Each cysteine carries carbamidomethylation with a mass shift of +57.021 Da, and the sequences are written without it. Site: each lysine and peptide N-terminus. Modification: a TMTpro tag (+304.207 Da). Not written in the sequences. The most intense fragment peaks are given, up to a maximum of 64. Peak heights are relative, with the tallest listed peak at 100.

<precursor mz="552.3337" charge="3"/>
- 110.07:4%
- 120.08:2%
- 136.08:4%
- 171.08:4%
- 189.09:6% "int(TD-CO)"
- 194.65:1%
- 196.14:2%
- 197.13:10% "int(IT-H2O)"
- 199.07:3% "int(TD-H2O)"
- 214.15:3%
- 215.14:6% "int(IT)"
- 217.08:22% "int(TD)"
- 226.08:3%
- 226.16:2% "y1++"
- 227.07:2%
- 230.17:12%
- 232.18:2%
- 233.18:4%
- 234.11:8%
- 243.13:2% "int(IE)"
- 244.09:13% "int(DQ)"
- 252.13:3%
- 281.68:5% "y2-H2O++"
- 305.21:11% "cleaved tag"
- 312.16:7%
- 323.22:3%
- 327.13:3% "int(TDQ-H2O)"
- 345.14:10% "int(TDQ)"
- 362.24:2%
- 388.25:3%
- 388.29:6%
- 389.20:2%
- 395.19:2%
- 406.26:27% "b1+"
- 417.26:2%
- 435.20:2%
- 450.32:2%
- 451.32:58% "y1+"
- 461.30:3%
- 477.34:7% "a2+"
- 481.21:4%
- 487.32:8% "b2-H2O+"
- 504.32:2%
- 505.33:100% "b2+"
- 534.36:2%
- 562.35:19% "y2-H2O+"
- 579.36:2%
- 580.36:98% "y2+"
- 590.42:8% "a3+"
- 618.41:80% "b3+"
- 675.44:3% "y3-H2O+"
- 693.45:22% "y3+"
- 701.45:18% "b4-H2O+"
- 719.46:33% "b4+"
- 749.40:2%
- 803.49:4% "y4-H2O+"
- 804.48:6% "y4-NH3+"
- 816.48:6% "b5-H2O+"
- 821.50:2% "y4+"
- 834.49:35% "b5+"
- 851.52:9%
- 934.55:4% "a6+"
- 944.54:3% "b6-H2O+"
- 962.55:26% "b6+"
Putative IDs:
1. TVITDQIEK, 99%
Modifications: only the fixed ones
Elemental formula: C61[13C]14H129N13[15N]4O23
Calculated mass: 1653.9798 Da
Precursor mass error: -0.3 ppm
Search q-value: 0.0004
Protein match: Dystrophin-like (LOC103067867, A0A9F2R3D7)
Position in protein: 552-560
Protein's organism: Python bivittatus

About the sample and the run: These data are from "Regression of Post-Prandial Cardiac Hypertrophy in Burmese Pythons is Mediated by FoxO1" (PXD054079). Origin (species): Python bivittatus. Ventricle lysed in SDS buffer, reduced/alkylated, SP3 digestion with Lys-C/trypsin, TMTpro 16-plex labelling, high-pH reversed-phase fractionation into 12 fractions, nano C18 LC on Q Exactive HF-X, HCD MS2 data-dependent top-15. The proteins had been digested by trypsin. Instrument for these spectra: Q Exactive HF-X. Fragment peaks have been charge-reduced to 1+ wherever their charge could be determined.